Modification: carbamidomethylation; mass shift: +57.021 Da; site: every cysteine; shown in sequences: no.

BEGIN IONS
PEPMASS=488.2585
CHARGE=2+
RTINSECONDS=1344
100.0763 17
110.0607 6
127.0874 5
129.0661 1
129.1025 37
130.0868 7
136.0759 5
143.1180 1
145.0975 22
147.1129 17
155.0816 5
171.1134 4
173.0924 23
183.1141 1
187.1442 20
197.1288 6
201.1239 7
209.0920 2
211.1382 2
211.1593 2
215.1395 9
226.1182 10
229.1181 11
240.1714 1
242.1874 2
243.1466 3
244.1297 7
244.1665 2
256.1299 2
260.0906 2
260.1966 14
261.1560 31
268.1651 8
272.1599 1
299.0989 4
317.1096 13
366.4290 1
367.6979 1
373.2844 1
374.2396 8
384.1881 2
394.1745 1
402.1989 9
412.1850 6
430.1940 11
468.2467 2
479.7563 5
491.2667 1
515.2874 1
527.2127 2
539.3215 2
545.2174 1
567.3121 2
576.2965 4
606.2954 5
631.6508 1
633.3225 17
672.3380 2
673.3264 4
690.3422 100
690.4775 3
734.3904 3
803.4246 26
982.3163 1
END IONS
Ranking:
1. ATIGGSDINK	0.99
Chemical formula: C40H70N12O16; Calculated monoisotopic mass: 974.5033 Da; Share of listed intensity explained: 75%; Cleavages seen: 7 of 9; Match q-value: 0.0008; Protein: Transcriptional repressor ccpn (CD630_24120, Q181Z7); Location: 132-141; Protein's organism: Clostridioides difficile
Fragment matches:
- 129.10: y1-H2O
- 130.09: y1-NH3
- 143.12: internal-IG-CO
- 145.10: a2
- 147.11: y1
- 155.08: b2-H2O
- 171.11: internal-IG
- 173.09: b2
- 187.14: internal-TI-CO
- 197.13: internal-TI-H2O
- 201.12: internal-DI-CO
- 215.14: internal-TI
- 229.12: internal-DI
- 243.15: y2-H2O
- 244.13: y2-NH3
- 261.16: y2
- 268.17: b3-H2O
- 272.16: internal-TIG
- 317.11: internal-GGSD
- 374.24: y3
- 430.19: internal-SDIN
- 576.30: y5
- 633.32: y6
- 672.34: y7-H2O
- 690.34: y7
- 803.42: y8

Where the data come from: Species of origin: Clostridioides difficile 630. Sample details: strain: 630; material: spores; extract: total spore proteins, urea 8 M. Enzymatic digestion was performed using trypsin. MS instrument: Q Exactive HF | fragmentation: HCD.